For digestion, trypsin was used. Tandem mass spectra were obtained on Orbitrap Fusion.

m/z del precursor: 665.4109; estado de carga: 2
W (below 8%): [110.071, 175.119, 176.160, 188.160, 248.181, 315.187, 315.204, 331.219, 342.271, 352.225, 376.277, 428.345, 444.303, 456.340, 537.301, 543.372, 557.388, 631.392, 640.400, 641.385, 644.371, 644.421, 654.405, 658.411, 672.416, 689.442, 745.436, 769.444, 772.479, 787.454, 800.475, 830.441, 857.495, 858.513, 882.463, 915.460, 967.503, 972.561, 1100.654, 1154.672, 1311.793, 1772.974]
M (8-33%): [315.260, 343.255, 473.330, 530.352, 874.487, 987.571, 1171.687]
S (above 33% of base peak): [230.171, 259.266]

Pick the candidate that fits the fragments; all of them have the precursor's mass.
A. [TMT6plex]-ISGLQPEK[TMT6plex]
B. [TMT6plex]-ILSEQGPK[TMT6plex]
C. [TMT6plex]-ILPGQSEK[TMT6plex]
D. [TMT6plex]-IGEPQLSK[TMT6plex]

It is B, [TMT6plex]-ILSEQGPK[TMT6plex]. In terms of matched b and y ions, the counts are 3 for A, 13 for B, 5 for C and 3 for D.

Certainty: high, 99%
Peak identities:
y1	376.277
y2	473.330
y3	530.352
y4	658.411
y5	787.454
y6	874.487
y7	987.571
b1	343.255
b2	456.340
b3	543.372
b4	672.416
b5	800.475
b6	857.495
y4-H2O	640.400
y4-NH3	641.385
y5-H2O	769.444
b4-H2O	654.405
a1	315.260
a2	428.345
a4	644.421
a5	772.479
intact tag	230.171